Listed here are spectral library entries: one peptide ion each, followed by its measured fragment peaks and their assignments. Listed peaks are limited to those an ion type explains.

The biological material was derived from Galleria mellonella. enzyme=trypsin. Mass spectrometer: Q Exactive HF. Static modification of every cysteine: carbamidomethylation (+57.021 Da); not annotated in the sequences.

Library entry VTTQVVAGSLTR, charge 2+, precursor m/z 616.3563
200.140 -> 3 [internal-QV-CO]
201.124 -> 13 [b2]
212.103 -> 6 [internal-TQ-H2O]
228.135 -> 3 [internal-QV]
230.114 -> 27 [internal-TQ]
259.141 -> 3 [y2-NH3]
284.161 -> 9 [b3-H2O]
311.173 -> 5 [internal-TQV-H2O]
313.152 -> 5 [internal-TTQ-H2O]
329.183 -> 12 [internal-TQV]
331.161 -> 6 [internal-TTQ]
402.236 -> 3 [a4]
412.220 -> 7 [b4-H2O]
428.251 -> 3 [internal-TQVV]
430.230 -> 12 [b4]
456.768 -> 6 [y9-H2O++]
476.288 -> 4 [y4]
501.303 -> 3 [a5]
507.294 -> 5 [y10-H2O++]
511.289 -> 3 [b5-H2O]
516.283 -> 3 [y5-NH3]
529.299 -> 6 [b5]
533.305 -> 32 [y5]
587.315 -> 2 [y6-NH3]
604.343 -> 56 [y6]
703.411 -> 100 [y7]
802.479 -> 67 [y8]
913.509 -> 6 [y9-NH3]
930.538 -> 21 [y9]
1031.587 -> 24 [y10]
1132.638 -> 5 [y11]
Assignment confidence: secure

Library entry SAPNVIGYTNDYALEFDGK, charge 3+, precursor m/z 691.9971
204.135 -> 46 [y2]
311.172 -> 90 [internal-PNV]
319.162 -> 44 [y3]
331.126 -> 28 [internal-TND]
451.230 -> 22 [b5-H2O]
466.231 -> 75 [y4]
469.243 -> 30 [b5]
577.262 -> 23 [y5-H2O]
595.274 -> 71 [y5]
708.357 -> 92 [y6]
779.395 -> 100 [y7]
942.463 -> 33 [y8]
1057.491 -> 19 [y9]
Assignment confidence: secure

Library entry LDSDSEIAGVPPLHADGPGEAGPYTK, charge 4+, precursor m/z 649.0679
201.124 -> 4 [a2]
229.119 -> 4 [b2]
248.161 -> 9 [y2]
308.198 -> 4 [internal-PPL]
445.258 -> 6 [internal-PPLH]
508.277 -> 8 [y4]
565.298 -> 11 [y5]
629.241 -> 11 [b6-H2O]
631.322 -> 11 [internal-PPLHAD]
636.342 -> 11 [y6]
647.253 -> 16 [b6]
742.334 -> 4 [b7-H2O]
755.370 -> 9 [y15++]
760.335 -> 7 [b7]
765.376 -> 4 [y7]
794.891 -> 9 [y16-H2O++]
803.898 -> 100 [y16++]
822.399 -> 5 [y8]
870.380 -> 4 [b9-H2O]
881.947 -> 5 [y18++]
888.392 -> 9 [b9]
976.476 -> 16 [y10]
1091.511 -> 5 [y11]
1162.550 -> 8 [y12]
1299.584 -> 6 [y13]
Assignment confidence: secure

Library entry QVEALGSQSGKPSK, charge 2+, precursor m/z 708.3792
200.140 -> 45 [a2]
258.146 -> 21 [internal-LGS]
331.198 -> 53 [y3]
340.152 -> 45 [b3-NH3]
411.189 -> 34 [b4-NH3]
428.216 -> 25 [b4]
603.350 -> 29 [y6]
699.373 -> 47 [precursor-H2O++]
699.874 -> 58 [precursor-NH3++]
818.436 -> 23 [y8]
875.460 -> 100 [y9]
988.546 -> 36 [y10]
1059.576 -> 35 [y11]
1188.610 -> 47 [y12]
Assignment confidence: secure

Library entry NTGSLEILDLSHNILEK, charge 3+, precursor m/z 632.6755
216.099 -> 87 [b2]
258.145 -> 58 [y2-H2O]
276.156 -> 34 [y2]
356.219 -> 42 [internal-LEI]
387.188 -> 40 [internal-GSLE]
389.239 -> 50 [y3]
452.224 -> 35 [internal-LSHN]
591.329 -> 34 [y10++]
616.368 -> 40 [y5]
647.878 -> 50 [y11++]
648.375 -> 52 [y11++ isotope]
712.393 -> 40 [y12++]
753.429 -> 46 [y6]
840.458 -> 100 [y7]
953.546 -> 48 [y8]
1068.569 -> 98 [y9]
1181.651 -> 92 [y10]
1294.726 -> 43 [y11]
Assignment confidence: secure

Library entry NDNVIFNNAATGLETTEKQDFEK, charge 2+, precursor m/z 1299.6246
214.119 -> 8 [internal-NV]
230.078 -> 56 [b2]
327.094 -> 11 [b3-NH3]
344.121 -> 70 [b3]
415.194 -> 31 [a4]
423.225 -> 13 [y3]
426.162 -> 10 [b4-NH3]
443.189 -> 100 [b4]
538.254 -> 16 [y4]
539.249 -> 15 [b5-NH3]
556.274 -> 20 [b5]
648.299 -> 8 [y5-H2O]
649.287 -> 10 [y5-NH3]
666.311 -> 17 [y5]
703.338 -> 9 [b6]
794.406 -> 25 [y6]
923.451 -> 11 [y7]
985.443 -> 8 [b9-NH3]
1002.470 -> 10 [b9]
1021.994 -> 8 [y18++]
1024.498 -> 13 [y8]
1125.547 -> 23 [y9]
1254.590 -> 19 [y10]
1367.672 -> 8 [y11]
1424.693 -> 32 [y12]
1525.743 -> 31 [y13]
1596.780 -> 33 [y14]
1667.821 -> 18 [y15]
1781.863 -> 16 [y16]
1878.887 -> 8 [y17-NH3]
1895.906 -> 22 [y17]
2025.962 -> 12 [y18-NH3]
2042.988 -> 29 [y18]
2043.977 -> 40 [b19-NH3]
2156.068 -> 10 [y19]
2157.070 -> 15 [y19 isotope]
Assignment confidence: secure